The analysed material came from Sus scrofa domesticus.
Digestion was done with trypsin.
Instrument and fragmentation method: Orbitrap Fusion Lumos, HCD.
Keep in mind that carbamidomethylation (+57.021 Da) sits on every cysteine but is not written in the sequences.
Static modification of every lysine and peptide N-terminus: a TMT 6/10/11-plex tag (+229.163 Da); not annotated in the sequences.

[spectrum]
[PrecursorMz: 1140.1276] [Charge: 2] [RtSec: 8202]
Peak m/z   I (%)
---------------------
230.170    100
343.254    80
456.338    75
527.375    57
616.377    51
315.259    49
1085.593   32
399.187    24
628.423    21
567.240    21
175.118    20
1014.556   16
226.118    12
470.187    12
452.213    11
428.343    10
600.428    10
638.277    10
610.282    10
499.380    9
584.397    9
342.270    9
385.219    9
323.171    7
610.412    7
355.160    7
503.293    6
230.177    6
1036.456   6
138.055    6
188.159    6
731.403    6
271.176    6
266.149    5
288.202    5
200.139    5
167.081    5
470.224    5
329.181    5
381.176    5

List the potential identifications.
ILATPPQEDAPSVDITNIR
Match probability: 99%
Close rivals: none

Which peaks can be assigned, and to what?
y1 175.12
PQ internal 226.12
whole tag 230.17
y2-NH3 271.18
y2 288.20
a1 315.26
PPQ internal 323.17
ITN internal 329.18
b1 343.25
PQE internal 355.16
y3-NH3 385.22
PSVD internal 399.19
a2 428.34
PPQE internal 452.21
b2 456.34
PQED internal 470.19
a3 499.38
y4 503.29
b3 527.38
PPQED internal 567.24
a4 600.43
b4-H2O 610.41
y5 616.38
b4 628.42
PPQEDA internal 638.28
y6 731.40
y9 1014.56
y10 1085.59

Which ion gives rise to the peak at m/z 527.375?
m/z 527.375 = b3; the first 3 residues (ILA), charge 1+.

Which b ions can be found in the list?
b1, b2, b3 and b4.

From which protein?
Transketolase (TKT, A0A8D2BKD7), residues 396 to 414; it is shared, with other genes numbering 3.